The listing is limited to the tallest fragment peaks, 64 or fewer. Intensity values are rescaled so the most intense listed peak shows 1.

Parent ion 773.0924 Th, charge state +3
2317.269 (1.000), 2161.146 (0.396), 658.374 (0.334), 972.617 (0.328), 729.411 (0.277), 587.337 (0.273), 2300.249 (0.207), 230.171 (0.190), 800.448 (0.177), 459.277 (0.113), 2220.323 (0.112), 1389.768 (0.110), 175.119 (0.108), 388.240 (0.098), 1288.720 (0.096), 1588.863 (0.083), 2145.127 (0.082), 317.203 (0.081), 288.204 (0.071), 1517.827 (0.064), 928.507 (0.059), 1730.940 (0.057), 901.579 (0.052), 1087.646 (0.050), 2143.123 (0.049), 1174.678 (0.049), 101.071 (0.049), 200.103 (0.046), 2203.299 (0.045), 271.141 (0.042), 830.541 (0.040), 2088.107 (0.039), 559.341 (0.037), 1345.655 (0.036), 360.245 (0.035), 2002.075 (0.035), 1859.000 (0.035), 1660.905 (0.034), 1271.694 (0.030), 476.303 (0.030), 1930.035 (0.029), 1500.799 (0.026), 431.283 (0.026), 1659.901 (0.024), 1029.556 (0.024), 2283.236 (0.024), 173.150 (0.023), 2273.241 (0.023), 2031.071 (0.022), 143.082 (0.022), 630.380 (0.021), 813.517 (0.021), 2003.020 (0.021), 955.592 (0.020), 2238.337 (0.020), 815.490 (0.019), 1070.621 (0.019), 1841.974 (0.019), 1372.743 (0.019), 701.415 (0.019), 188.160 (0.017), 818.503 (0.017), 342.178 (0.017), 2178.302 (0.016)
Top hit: [+229.1629]-SAAQAAAQTNSN[+0.9840]AAGK[+229.1629]QLR - 0.99
Modified residues: a TMT 6/10/11-plex tag on the N-terminus, deamidation on N12 and a TMT 6/10/11-plex tag on K16; Precursor error: +0.1 ppm; Matched intensity: 78%; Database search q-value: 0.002; Protein match: SERPINE1 mRNA-binding protein 1 (SERBP1, Q8NC51); Observed mass: 2316.255 Da; Residues whose order the peaks leave open: G15-Q17
Fragment annotation:
| m/z | ion |
|---|---|
| 175.119 | y_1 |
| 288.204 | y_2 |
| 830.541 | y_5 |
| 901.579 | y_6 |
| 972.617 | y_7 |
| 1087.646 | y_8 |
| 1174.678 | y_9 |
| 1288.720 | y_10 |
| 1389.768 | y_11 |
| 1517.827 | y_12 |
| 1588.863 | y_13 |
| 1659.901 | y_14 |
| 1730.940 | y_15 |
| 1859.000 | y_16 |
| 1930.035 | y_17 |
| 317.203 | b_1 |
| 388.240 | b_2 |
| 459.277 | b_3 |
| 587.337 | b_4 |
| 658.374 | b_5 |
| 729.411 | b_6 |
| 800.448 | b_7 |
| 928.507 | b_8 |
| 1029.556 | b_9 |
| 1345.655 | b_12 |
| 813.517 | y_5-NH3 |
| 955.592 | y_7-NH3 |
| 1070.621 | y_8-NH3 |
| 1271.694 | y_10-NH3 |
| 1372.743 | y_11-NH3 |
| 1500.799 | y_12-NH3 |
| 1841.974 | y_16-NH3 |
| 360.245 | a_2 |
| 431.283 | a_3 |
| 559.341 | a_4 |
| 630.380 | a_5 |
| 701.415 | a_6 |
| 2317.269 | prec |
| 143.082 | int. AA |
| 200.103 | int. AQ |
| 271.141 | int. AAQ |
| 342.178 | int. AAQA |
| 101.071 | imm Q |
| 230.171 | tag ion |
| 1660.905 | y_14 isotope |

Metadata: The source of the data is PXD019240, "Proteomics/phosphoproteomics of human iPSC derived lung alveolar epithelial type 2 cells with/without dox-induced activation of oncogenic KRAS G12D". Sample from Homo sapiens. Sample conditions: strain: iPSC line with NKX2-1 GFP and SFTPC tdTomato reporters; material: iPSC-derived alveolar epithelial type 2 cells; genotype: doxycycline-inducible KRAS G12D in AAVS1; extract: whole proteome; tmt mix: doxycycline vs vehicle. Proteolytic enzyme: trypsin. Acquisition instrument: Q Exactive HF-X. Where isotope peaks gave a fragment's charge, it was converted to its singly charged m/z.